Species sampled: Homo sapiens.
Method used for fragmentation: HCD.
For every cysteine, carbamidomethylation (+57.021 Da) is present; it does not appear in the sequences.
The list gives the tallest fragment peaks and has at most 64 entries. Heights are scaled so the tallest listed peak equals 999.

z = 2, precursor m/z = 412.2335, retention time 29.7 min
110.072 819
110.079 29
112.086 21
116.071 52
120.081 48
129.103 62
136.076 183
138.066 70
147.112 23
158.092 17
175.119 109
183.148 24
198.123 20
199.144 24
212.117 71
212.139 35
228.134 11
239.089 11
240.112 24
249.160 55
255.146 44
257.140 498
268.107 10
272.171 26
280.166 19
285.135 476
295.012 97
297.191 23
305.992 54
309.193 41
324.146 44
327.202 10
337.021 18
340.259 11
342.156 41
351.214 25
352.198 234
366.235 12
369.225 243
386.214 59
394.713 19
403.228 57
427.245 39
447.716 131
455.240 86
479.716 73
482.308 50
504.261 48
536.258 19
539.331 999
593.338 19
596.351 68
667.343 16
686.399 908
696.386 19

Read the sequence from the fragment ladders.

The precursor, m/z 412.2335 with charge state 2+, has neutral mass 822.452 Da.

y ladder (C-terminus first), start = water + proton (19.018):
y1 175.119: +156.101 = R
y2 272.171: +97.052 = P
y3 369.225: +97.054 = P
y4 482.308: +113.083 = L/I
y5 539.331: +57.023 = G
y6 686.399: +147.068 = F
Gap from the last y ion to MH+: 137.06 = H

The b ions, taken from the N-terminus, build up from a proton (1.007):
b2 285.135: +284.128 = possibly F + H
b3 342.156: +57.021 = G
b4 455.240: +113.084 = L/I
From the final b ion to the whole peptide (MH+ minus water): 350.21 = a gap, not read here

The matching peptide is HFGLPPR; 822.450 Da is its calculated mass. The mass differences alone cannot distinguish L from I.

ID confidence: 0.99
Peak annotations: 175.119 = y1; 272.171 = y2; 369.225 = y3; 482.308 = y4; 539.331 = y5; 686.399 = y6; 285.135 = b2; 342.156 = b3; 455.240 = b4; 158.092 = y1-NH3; 255.146 = y2-NH3; 351.214 = y3-H2O; 352.198 = y3-NH3; 324.146 = b3-H2O; 257.140 = a2; 427.245 = a4; 403.228 = precursor-H2O++; 110.072 = immonium H; 112.086 = immonium R-NH3; 120.081 = immonium F